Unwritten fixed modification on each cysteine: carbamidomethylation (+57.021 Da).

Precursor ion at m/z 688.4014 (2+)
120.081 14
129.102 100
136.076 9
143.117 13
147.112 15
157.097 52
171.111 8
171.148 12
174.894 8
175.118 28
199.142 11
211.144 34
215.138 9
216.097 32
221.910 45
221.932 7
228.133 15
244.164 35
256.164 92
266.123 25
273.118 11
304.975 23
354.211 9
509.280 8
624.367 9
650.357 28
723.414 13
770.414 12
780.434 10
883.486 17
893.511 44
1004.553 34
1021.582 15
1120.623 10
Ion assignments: 147.112 = y(1), 244.164 = y(2), 509.280 = y(4), 723.414 = y(6), 893.511 = y(8), 1021.582 = y(9), 157.097 = b(2), 256.164 = b(3), 354.211 = y(3)-H2O, 1004.553 = y(9)-NH3, 129.102 = a(2), 143.117 = internal GL-CO, 171.111 = internal GL, 171.148 = internal VV-CO, 199.142 = internal VV, 215.138 = internal LT, 228.133 = internal VQ, 266.123 = internal HQ
Best match: GVVVQGLTLHQPK (prob. 99%)
Modifications: none
Explained intensity: 63%
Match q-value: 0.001
Observed mass: 1374.788 Da

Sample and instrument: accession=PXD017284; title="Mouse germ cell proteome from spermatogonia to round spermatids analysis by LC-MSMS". The material is from Mus musculus. Recorded for this sample: material: male germ cells; fraction: fraction 5. For digestion, trypsin was used. The fragmentation method was HCD, and the measurements were made on Q Exactive HF.